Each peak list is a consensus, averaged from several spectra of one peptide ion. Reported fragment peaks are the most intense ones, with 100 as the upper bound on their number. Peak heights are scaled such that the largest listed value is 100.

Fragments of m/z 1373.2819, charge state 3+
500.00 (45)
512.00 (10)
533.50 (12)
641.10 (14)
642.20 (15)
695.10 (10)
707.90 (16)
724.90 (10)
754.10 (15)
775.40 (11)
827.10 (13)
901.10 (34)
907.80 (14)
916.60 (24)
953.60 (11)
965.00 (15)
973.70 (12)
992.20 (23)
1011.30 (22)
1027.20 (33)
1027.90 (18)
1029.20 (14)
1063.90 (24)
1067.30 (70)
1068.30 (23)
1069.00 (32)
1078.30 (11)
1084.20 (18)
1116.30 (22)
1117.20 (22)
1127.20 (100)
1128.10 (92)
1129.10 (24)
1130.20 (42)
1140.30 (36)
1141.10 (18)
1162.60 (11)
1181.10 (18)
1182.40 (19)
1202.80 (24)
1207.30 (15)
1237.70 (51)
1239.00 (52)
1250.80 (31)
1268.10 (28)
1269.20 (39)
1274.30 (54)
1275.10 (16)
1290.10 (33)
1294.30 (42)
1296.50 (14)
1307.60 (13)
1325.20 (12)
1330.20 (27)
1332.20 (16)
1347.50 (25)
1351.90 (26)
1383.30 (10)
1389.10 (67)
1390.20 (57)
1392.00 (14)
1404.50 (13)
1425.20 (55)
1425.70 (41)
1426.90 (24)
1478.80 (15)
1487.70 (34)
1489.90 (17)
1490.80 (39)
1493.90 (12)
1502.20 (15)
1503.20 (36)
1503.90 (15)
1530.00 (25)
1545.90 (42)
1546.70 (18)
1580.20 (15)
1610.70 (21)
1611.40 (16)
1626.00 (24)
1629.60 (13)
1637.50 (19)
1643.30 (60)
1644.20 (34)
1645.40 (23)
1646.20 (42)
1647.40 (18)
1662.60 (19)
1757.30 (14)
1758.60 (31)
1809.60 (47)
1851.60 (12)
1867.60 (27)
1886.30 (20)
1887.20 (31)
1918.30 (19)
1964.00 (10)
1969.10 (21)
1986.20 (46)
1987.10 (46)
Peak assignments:
| m/z | ion |
|---|---|
| 641.10 | y5 |
| 754.10 | y6 +L |
| 901.10 | y7 +F |
| 1127.20 | y9 +PE |
| 1274.30 | y10 +F |
| 695.10 | y11^2+ +D |
| 973.70 | y17^2+ |
| 1067.30 | y19^2+ +DA |
| 1116.30 | y20^2+ +V |
| 1181.10 | y21^2+ +E |
| 1237.70 | y22^2+ +N |
| 1294.30 | y23^2+ +I |
| 1425.20 | y25^2+ +DM[Oxidation] |
| 1489.90 | y26^2+ +Q |
| 1545.90 | y27^2+ +L |
| 1610.70 | y28^2+ +E |
| 1646.20 | y29^2+ +A |
| 1809.60 | y32^2+ +PTE |
| 500.00 | b5 |
| 827.10 | b8 +PTE |
| 1027.20 | b10 +AE |
| 1140.30 | b11 +L |
| 1383.30 | b13 +QD |
Peptide: SLGQNPTEAELQDM[Oxidation]INEVDADGNGTIDFPEFLTM[Oxidation]M[Oxidation]AR (confidence 99%)
PTMs: oxidation on M14, oxidation on M34 and oxidation on M35 | Chemical formula: C172H269N45O66S3 | Calculated mass: 4116.8238 Da | Matched intensity: 30%

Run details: The sample was obtained from Rattus norvegicus. Fragmentation mode: CID. Expect fragment mass errors of up to 0.5 m/z.